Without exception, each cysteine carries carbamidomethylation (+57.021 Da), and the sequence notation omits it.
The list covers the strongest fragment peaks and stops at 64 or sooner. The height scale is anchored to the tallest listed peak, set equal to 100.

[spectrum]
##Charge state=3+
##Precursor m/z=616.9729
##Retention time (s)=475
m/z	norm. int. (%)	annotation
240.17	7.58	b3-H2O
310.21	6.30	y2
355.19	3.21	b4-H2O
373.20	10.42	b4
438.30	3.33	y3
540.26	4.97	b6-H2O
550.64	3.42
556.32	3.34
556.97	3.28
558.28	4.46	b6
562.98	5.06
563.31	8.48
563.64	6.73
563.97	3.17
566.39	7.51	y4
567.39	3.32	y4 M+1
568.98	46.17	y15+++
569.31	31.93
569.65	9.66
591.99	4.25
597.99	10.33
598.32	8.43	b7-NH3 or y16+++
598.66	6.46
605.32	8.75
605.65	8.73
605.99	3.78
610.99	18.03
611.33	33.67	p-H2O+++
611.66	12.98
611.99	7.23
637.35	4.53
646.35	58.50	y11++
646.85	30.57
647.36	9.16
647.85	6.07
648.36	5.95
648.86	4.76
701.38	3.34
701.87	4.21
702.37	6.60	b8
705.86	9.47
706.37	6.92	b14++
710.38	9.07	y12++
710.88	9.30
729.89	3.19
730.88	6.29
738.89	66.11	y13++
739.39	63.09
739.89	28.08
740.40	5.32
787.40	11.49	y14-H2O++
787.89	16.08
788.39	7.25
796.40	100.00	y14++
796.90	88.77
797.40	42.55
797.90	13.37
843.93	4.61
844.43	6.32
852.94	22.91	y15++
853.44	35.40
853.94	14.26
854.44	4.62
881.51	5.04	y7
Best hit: GSLDGQGSEHTVDKKKY
Assignment confidence: confident, 99%
Formula: C78H125N23O29
Calculated mass: 1847.9014 Da
Precursor error: -2.4 ppm
Order not fixed by the main ion series: G1-S2, G7-S8, E9-H10, T11-D13, K16-Y17

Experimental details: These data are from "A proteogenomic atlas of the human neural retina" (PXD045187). The sample analysed here came from Homo sapiens. Sample conditions: material: neural retina; clinical group: healthy (no visual impairment). Enzyme: chymotrypsin. Mass spectrometer used: timsTOF Pro 2. Fragments were measured at unit resolution, so match them within 0.5 m/z.